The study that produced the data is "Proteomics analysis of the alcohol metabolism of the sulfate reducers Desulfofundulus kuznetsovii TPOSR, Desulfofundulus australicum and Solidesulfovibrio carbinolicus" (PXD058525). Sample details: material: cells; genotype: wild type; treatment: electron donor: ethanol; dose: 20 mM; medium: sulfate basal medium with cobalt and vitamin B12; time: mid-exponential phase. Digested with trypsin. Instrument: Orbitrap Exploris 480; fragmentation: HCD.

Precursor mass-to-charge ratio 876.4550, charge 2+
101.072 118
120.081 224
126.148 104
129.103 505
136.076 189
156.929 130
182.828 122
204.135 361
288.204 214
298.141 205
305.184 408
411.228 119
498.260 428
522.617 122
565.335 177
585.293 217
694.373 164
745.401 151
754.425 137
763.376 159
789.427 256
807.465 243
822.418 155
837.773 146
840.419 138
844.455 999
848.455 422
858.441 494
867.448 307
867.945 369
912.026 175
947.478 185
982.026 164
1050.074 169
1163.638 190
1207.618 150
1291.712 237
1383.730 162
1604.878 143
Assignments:
- y2, 204.135
- y3, 305.184
- y5, 565.335
- y6, 694.373
- y7, 807.465
- y10, 1163.638
- y11, 1291.712
- y14, 1604.878
- y1-H2O, 129.103
- y13-H2O²⁺, 745.401
- b12-CH4SO, 1383.730
- prec-CH4SO²⁺, 844.455
- prec-H2O²⁺, 867.448
- prec-NH3²⁺, 867.945
- immonium Q, 101.072
- immonium F, 120.081
Match: M(+15.99)PSEKEQVLEFLTGK
Conf.: confident, 99%
Source protein: Dissimilatory sulfite reductase-asociated protein DsvD (C3Y92_18585, A0A4P6HPC2)
Protein positions: 1-15
Measured neutral mass: 1750.895 Da